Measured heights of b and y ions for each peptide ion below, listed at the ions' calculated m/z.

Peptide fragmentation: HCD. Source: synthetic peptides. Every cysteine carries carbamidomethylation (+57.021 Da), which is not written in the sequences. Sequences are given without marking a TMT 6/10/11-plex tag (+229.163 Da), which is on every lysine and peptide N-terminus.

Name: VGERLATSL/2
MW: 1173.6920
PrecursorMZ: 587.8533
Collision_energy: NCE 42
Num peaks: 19
132.102 35 y(1)
219.134 79 y(2)
320.182 8 y(3)
329.239 67 b(1)
336.206 100 b(4)²⁺
386.260 24 b(2)
391.219 1 y(4)
392.748 13 b(5)²⁺
428.266 18 b(6)²⁺
478.790 17 b(7)²⁺
504.303 2 y(5)
515.303 58 b(3)
522.306 33 b(8)²⁺
660.404 19 y(6)
671.404 5 b(4)
789.446 2 y(7)
846.468 30 y(8)
855.525 1 b(6)
956.573 2 b(7)

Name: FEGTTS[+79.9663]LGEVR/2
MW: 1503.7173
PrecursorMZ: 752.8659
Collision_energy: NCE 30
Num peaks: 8
175.119 53 y(1)
274.187 100 y(2)
377.239 22 b(1)
460.251 14 y(4)
506.281 29 b(2)
563.303 7 b(3)
573.336 34 y(5)
664.350 14 b(4)

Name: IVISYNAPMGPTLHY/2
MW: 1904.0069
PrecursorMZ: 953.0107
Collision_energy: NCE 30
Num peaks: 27
182.081 2 y(1)
319.140 100 y(2)
343.254 42 b(1)
432.224 14 y(3)
442.323 45 b(2)
533.272 2 y(4)
555.407 38 b(3)
630.325 19 y(5)
642.439 22 b(4)
687.346 27 y(6)
805.502 14 b(5)
818.387 3 y(7)
862.474 30 b(14)²⁺
915.439 32 y(8)
919.545 38 b(6)
986.476 7 y(9)
990.582 96 b(7)
1087.635 6 b(8)
1100.519 4 y(10)
1218.675 16 b(9)
1263.583 2 y(11)
1275.697 14 b(10)
1350.615 6 y(12)
1463.699 3 y(13)
1473.797 4 b(12)
1562.767 3 y(14)
1586.881 4 b(13)

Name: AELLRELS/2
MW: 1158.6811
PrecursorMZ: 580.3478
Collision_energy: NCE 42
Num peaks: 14
106.050 6 y(1)
219.134 8 y(2)
301.207 18 b(1)
406.763 56 b(5)²⁺
430.250 71 b(2)
471.285 37 b(6)²⁺
504.278 7 y(4)
527.827 14 b(7)²⁺
543.334 100 b(3)
617.362 9 y(5)
656.418 40 b(4)
730.446 17 y(6)
859.488 9 y(7)
941.562 3 b(6)

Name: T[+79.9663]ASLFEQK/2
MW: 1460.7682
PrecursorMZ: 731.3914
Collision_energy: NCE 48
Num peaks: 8
376.276 100 y(1)
411.184 15 b(1)
504.334 62 y(2)
633.377 37 y(3)
780.445 28 y(4)
893.529 7 y(5)
980.561 7 y(6)
1051.599 4 y(7)